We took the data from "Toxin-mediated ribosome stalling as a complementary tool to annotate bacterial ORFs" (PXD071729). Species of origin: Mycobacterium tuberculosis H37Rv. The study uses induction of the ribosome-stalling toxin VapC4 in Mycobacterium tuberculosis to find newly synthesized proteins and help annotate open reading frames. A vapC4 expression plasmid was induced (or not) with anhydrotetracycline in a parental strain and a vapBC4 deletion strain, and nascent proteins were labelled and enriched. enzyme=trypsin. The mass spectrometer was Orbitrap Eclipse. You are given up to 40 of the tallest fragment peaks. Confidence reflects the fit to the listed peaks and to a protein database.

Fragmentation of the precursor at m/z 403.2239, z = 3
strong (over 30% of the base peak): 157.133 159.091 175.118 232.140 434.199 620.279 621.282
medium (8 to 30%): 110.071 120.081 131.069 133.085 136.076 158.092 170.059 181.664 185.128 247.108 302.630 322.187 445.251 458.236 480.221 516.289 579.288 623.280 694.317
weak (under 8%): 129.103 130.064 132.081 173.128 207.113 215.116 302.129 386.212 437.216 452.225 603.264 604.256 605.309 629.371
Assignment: HADGVVIAVNGR - very high
Molecular formula: C51H86N18O16
Calculated mass: 1206.6469 Da
Explained intensity: 26%
Bonds covered: 6 of 11
From protein: Lipid II isoglutaminyl synthase (glutamine-hydrolyzing) subunit MurT (murT, I6Y4C7)
Position in protein: 320-331
Taxon: Mycobacterium tuberculosis
Observed mass: 1206.650 Da
Stretches of unproven order: H1-V5, V9-N10
Matched peaks: 232.140 is y2; 175.118 is y1; 516.289 is y5; 158.092 is y1-NH3; 480.221 is b5; 445.251 is y4; 579.288 is b6; 110.071 is Imm-H; 215.116 is y2-NH3; 629.371 is y6; 452.225 is a5